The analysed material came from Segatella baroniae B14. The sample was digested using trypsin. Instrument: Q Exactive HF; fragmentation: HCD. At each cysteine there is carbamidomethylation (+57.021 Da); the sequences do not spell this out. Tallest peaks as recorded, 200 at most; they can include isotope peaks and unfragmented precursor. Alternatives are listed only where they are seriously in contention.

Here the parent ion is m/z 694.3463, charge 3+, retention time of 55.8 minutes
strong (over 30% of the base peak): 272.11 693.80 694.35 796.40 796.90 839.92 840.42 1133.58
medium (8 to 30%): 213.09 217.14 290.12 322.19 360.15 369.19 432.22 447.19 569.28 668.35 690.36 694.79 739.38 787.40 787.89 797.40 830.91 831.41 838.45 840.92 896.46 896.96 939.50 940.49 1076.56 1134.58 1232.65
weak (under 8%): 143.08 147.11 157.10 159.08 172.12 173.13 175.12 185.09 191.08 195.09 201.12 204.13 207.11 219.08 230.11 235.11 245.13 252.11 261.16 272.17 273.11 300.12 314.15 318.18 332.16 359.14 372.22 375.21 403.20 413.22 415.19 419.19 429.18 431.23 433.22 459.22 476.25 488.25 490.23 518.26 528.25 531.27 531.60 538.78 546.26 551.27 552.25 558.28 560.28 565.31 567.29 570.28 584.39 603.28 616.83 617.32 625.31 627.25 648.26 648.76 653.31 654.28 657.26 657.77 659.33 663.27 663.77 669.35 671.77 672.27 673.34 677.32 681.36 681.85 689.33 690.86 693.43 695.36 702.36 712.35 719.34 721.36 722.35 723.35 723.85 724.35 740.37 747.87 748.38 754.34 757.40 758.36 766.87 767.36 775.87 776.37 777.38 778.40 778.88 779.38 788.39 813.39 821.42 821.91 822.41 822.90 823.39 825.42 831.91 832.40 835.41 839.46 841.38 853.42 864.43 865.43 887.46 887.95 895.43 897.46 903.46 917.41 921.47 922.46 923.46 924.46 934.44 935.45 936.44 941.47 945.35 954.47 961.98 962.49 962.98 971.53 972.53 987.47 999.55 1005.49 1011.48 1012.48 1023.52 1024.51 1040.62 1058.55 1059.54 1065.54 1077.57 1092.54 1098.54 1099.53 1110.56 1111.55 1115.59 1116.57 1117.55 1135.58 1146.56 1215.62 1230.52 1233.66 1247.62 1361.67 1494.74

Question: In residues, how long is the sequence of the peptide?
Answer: Peptide length = 20 residues.

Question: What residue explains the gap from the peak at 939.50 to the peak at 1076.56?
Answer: The step is 137.06; histidine (H) has residue mass 137.06 and matches it.

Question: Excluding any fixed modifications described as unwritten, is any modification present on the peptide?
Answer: None to report.

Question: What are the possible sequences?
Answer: ASMISPDFVGHTVAVHNGNK 99%

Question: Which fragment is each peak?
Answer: 147.11 [y1] | 157.10 [internal VG] | 159.08 [b2] | 173.13 [internal IS-28] | 185.09 [internal SP] | 191.08 [internal SM-28] | 195.09 [internal GH] | 201.12 [internal IS] | 213.09 [internal PD] | 217.14 [internal MI-28] | 219.08 [internal SM] | 245.13 [internal MI] | 252.11 [internal HN] | 261.16 [y2] | 272.11 [b3-18] | 273.11 [b3-18 iso1] | 290.12 [b3] | 300.12 [internal SPD] | 314.15 [internal SMI-18] | 318.18 [y3] | 332.16 [internal SMI] | 360.15 [internal PDF] | 375.21 [a4] | 403.20 [b4] | 415.19 [y4-17] | 419.19 [internal DFVG] | 432.22 [y4] | 433.22 [y4 iso1] | 447.19 [internal SPDF] | 459.22 [internal PDFV] | 490.23 [b5] | 538.78 [y10^2+] | 552.25 [y5-17] | 558.28 [y11-18^2+] | 567.29 [y11^2+] | 569.28 [y5] | 570.28 [y5 iso1] | 616.83 [y12^2+] | 653.31 [internal PDFVGH] | 668.35 [y6] | 669.35 [y6 iso1] | 681.36 [y13-18^2+] | 681.85 [y13-17^2+] | 690.36 [y13^2+] | 690.86 [y13^2+ iso1] | 694.35 [prec^3+] | 722.35 [y7-17] | 739.38 [y7] | 747.87 [y14^2+] | 748.38 [y14^2+ iso1] | 787.40 [y15-18^2+] | 787.89 [y15-17^2+] | 788.39 [y15-17^2+ iso1] | 796.40 [y15^2+] | 796.90 [y15^2+ iso1] | 797.40 [y15^2+ iso2] | 821.42 [y8-17] | 830.91 [y16-18^2+] | 831.41 [y16-17^2+] | 831.91 [y16-17^2+ iso1] | 832.40 [y16-17^2+ iso2] | 838.45 [y8] | 839.46 [y8 iso1] | 839.92 [y16^2+] | 840.42 [y16^2+ iso1] | 840.92 [y16^2+ iso2] | 887.46 [y17-18^2+] | 887.95 [y17-17^2+] | 896.46 [y17^2+] | 896.96 [y17^2+ iso1] | 897.46 [y17^2+ iso2] | 939.50 [y9] | 961.98 [y18^2+] | 1005.49 [y19^2+] | 1058.55 [y10-18] | 1076.56 [y10] | 1077.57 [y10 iso1] | 1133.58 [y11] | 1134.58 [y11 iso1] | 1135.58 [y11 iso2] | 1215.62 [y12-17] | 1232.65 [y12] | 1233.66 [y12 iso1] | 1494.74 [y14]

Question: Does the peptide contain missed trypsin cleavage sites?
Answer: Zero.